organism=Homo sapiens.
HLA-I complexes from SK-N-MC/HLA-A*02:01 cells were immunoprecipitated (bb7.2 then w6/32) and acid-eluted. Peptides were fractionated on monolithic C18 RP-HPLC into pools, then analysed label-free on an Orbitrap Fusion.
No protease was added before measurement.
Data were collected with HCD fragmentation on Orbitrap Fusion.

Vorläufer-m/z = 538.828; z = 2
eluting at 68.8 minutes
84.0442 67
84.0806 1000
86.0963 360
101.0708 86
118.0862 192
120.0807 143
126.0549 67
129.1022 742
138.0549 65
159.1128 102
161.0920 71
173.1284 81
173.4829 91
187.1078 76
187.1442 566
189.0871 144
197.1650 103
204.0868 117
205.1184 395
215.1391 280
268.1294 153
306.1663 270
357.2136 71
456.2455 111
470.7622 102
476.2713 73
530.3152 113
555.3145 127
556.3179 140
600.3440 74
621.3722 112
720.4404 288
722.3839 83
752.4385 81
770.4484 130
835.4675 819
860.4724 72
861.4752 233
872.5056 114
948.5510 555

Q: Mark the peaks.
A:
* 621.3722 = y5
* 720.4404 = y6 +V
* 835.4675 = y7 +D
* 948.5510 = y8 +L
* 357.2136 = b3 +KLD
* 530.3152 = parent-NH3 2+
* 84.0806 = immonium K-NH3
* 86.0963 = immonium L/I
* 120.0807 = immonium F

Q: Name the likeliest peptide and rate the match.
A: KLDVVRSFL
Chance of being right: 0.99

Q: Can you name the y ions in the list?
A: y5, y6, y7 and y8.

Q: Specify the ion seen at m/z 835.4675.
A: Assignment for m/z 835.4675: y7, i.e. the last 7 residues (DVVRSFL), charge 1+.